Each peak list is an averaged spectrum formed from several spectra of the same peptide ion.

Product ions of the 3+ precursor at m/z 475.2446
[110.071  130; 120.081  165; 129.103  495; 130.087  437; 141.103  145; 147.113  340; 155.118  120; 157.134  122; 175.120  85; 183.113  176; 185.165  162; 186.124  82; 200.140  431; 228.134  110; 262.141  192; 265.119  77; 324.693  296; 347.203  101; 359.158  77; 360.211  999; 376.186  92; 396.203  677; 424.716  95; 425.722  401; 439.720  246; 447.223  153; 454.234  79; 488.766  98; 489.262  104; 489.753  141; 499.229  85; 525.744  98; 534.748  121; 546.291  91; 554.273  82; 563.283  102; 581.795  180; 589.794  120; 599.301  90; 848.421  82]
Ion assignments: 147.113 y1; 262.141 y2; 376.186 y3; 447.223 y4; 546.291 y5; 563.283 y10²⁺; 228.134 b2; 129.103 y1-H2O; 130.087 y1-NH3; 359.158 y3-NH3; 554.273 y10-H2O²⁺; 589.794 y11-H2O²⁺; 200.140 a2
Candidate peptides:
- NLALLLDSVANDK plus a potassium ion in place of a proton (+37.956 Da), site not determined, 99%

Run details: The biological source of the sample is Escherichia coli. Tandem mass spectra were obtained by HCD.